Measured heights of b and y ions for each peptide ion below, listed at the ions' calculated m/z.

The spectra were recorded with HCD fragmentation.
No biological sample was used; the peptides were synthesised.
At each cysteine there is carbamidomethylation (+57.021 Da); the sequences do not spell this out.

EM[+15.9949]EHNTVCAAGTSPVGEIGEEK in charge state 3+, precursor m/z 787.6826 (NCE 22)
147.113, 1.70 y1
276.155, 5.08 y2
462.219, 10.17 y4
479.248, 42.38 y9 2+
509.192, 8.47 b8 2+
522.764, 18.64 y10 2+
544.710, 25.42 b9 2+
573.288, 3.39 y11 2+
575.304, 6.78 y5
580.229, 25.42 b10 2+
601.799, 6.78 y12 2+
608.740, 18.64 b11 2+
637.317, 5.08 y13 2+
659.264, 20.34 b12 2+
702.780, 13.56 b13 2+
704.346, 3.39 y6
752.851, 6.78 y15 2+
761.368, 20.34 y7
800.840, 3.39 b15 2+
857.346, 11.87 b7
860.436, 5.08 y8
893.872, 3.39 b17 2+
957.489, 100.00 y9
1017.376, 5.08 b8
1044.521, 25.42 y10
1088.414, 5.08 b9
1145.568, 8.47 y11
1159.451, 10.17 b10
1202.590, 22.03 y12
1216.472, 5.08 b11
1273.627, 5.08 y13
1317.520, 3.39 b12
1404.552, 5.08 b13

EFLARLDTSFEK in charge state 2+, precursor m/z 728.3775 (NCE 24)
147.113, 50.00 y1
276.155, 31.01 y2
277.118, 14.00 b2
390.202, 3.00 b3
423.224, 13.00 y3
510.256, 12.00 y4
590.322, 10.00 y10 2+
611.304, 100.00 y5
617.341, 7.00 b5
655.325, 11.00 b11 2+
663.856, 52.00 y11 2+
839.415, 9.00 y7
845.452, 83.98 b7
946.499, 14.00 b8
1033.531, 18.01 b9
1066.553, 5.00 y9
1180.600, 32.01 b10
1309.642, 58.01 b11

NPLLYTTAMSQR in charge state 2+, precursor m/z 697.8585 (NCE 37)
175.119, 18.01 y1
212.103, 34.01 b2
303.178, 3.00 y2
325.187, 62.01 b3
390.210, 7.00 y3
438.271, 9.00 b4
521.250, 9.00 y4
592.287, 14.00 y5
693.335, 24.00 y6
794.383, 54.98 y7
957.446, 100.00 y8
1070.530, 62.99 y9
1183.614, 17.00 y10

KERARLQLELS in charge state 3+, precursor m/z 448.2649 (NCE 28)
106.050, 26.00 y1
219.134, 6.00 y2
441.767, 2.00 b7 2+
498.309, 6.00 b8 2+
562.830, 100.00 b9 2+
619.372, 54.00 b10 2+

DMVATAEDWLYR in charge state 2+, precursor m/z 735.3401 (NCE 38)
175.119, 23.00 y1
247.075, 100.00 b2
338.182, 15.00 y2
346.143, 27.00 b3
451.266, 10.00 y3
518.228, 1.00 b5
637.346, 68.02 y4
752.373, 21.00 y5
881.415, 22.00 y6
952.452, 30.00 y7
1053.500, 39.99 y8
1124.537, 50.98 y9
1223.605, 10.00 y10

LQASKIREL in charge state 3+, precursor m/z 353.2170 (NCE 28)
132.102, 3.78 y1
242.150, 11.32 b2
264.661, 1.89 b5 2+
321.203, 11.32 b6 2+
329.716, 18.87 y5 2+
373.232, 35.84 y6 2+
408.751, 54.74 y7 2+
417.246, 50.93 y3
463.775, 100.00 b8 2+
472.780, 20.75 y8 2+
530.330, 90.58 y4
658.425, 30.20 y5
745.457, 49.05 y6
816.494, 9.44 y7

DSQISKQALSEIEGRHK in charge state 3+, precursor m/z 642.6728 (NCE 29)
147.113, 21.00 y1
203.066, 14.00 b2
249.151, 3.00 y4 2+
284.172, 8.00 y2
313.672, 7.00 y5 2+
330.172, 3.00 b6 2+
331.125, 34.01 b3
370.214, 18.99 y6 2+
394.201, 7.00 b7 2+
429.719, 11.00 b8 2+
434.735, 6.00 y7 2+
444.209, 17.00 b4
478.251, 21.00 y8 2+
486.261, 6.00 b9 2+
497.294, 36.01 y4
529.777, 6.00 b10 2+
531.241, 7.00 b5
534.793, 6.00 y9 2+
570.312, 8.00 y10 2+
594.299, 5.00 b11 2+
626.337, 71.00 y5
634.341, 21.00 y11 2+
659.336, 3.00 b6
698.389, 18.99 y12 2+
739.421, 41.99 y6
741.905, 100.00 y13 2+
787.394, 12.00 b7
798.447, 60.01 y14 2+
821.923, 5.00 b15 2+
858.432, 31.01 b8
862.476, 8.00 y15 2+
868.464, 22.00 y7
890.453, 9.00 b16 2+
955.496, 47.00 y8
971.516, 10.00 b9
1058.548, 3.00 b10
1068.580, 9.00 y9
1139.617, 8.00 y10
1187.590, 8.00 b11
1267.675, 2.00 y11

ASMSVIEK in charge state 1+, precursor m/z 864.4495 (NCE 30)
147.113, 22.22 y1
276.155, 29.17 y2
290.117, 36.11 b3
377.149, 38.89 b4
389.239, 100.00 y3
476.217, 62.50 b5
488.308, 16.66 y4
575.340, 31.93 y5
589.301, 20.84 b6
718.344, 9.72 b7

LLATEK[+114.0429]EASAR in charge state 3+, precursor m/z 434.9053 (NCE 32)
175.119, 14.00 y1
227.175, 39.99 b2
246.156, 10.00 y2
298.213, 4.00 b3
333.188, 42.99 y3
388.206, 21.00 y6 2+
404.225, 77.00 y4
452.728, 8.00 y7 2+
503.252, 20.00 y8 2+
533.268, 100.00 y5
538.770, 9.00 y9 2+
775.406, 52.00 y6
904.448, 37.01 y7
1005.496, 18.99 y8
1076.533, 3.00 y9

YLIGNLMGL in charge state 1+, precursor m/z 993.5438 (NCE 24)
277.155, 14.00 b2
320.164, 13.00 y3
547.291, 14.00 y5
561.303, 60.01 b5
604.312, 47.00 y6
674.387, 100.00 b6
717.396, 66.99 y7
805.428, 66.99 b7
862.449, 26.00 b8

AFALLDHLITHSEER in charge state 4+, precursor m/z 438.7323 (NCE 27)
175.119, 3.00 y1
219.113, 31.01 b2
290.150, 4.00 b3
304.162, 9.00 y2
329.151, 11.00 y5 2+
374.528, 8.00 y9 3+
379.675, 6.00 y6 2+
412.870, 7.00 y10 3+
433.204, 4.00 y3
436.217, 4.00 y7 2+
450.565, 32.01 y11 3+
488.260, 49.00 y12 3+
492.759, 7.00 y8 2+
511.939, 100.00 y13 3+
520.236, 22.00 y4
560.962, 15.00 y14 3+
561.289, 38.99 y9 2+
618.802, 38.99 y10 2+
657.295, 10.00 y5
675.344, 68.99 y11 2+
731.886, 21.00 y12 2+
758.343, 15.00 y6
767.405, 6.00 y13 2+
768.404, 2.00 b7
871.427, 15.00 y7
984.511, 6.00 y8

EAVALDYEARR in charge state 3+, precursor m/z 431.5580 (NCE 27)
175.119, 3.00 y1
201.087, 4.00 b2
201.632, 2.00 y3 2+
300.155, 1.00 b3
347.685, 20.00 y5 2+
402.257, 1.00 y3
405.199, 22.00 y6 2+
461.741, 42.99 y7 2+
497.259, 100.00 y8 2+
546.793, 29.00 y9 2+
582.312, 5.00 y10 2+

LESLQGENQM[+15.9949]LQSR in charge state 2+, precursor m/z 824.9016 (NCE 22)
175.119, 9.00 y1
243.134, 13.00 b2
262.151, 35.01 y2
330.166, 17.00 b3
390.210, 29.00 y3
443.250, 13.00 b4
503.294, 18.99 y4
571.309, 37.01 b5
603.780, 24.00 y10 2+
628.330, 7.00 b6
650.329, 18.01 y5
660.322, 28.00 y11 2+
703.838, 79.00 y12 2+
757.373, 14.00 b7
768.360, 7.00 y13 2+
778.388, 14.00 y6
871.416, 5.00 b8
892.431, 36.01 y7
999.474, 8.00 b9
1021.473, 15.00 y8
1078.495, 100.00 y9
1146.510, 9.00 b10
1206.553, 38.99 y10
1259.594, 11.00 b11
1319.637, 2.00 y11
1387.652, 13.00 b12
1406.669, 7.00 y12
1474.684, 4.00 b13

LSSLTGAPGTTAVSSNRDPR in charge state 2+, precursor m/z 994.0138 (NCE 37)
175.119, 12.00 y1
272.172, 100.00 y2
1357.682, 2.00 y13
1715.856, 29.00 b18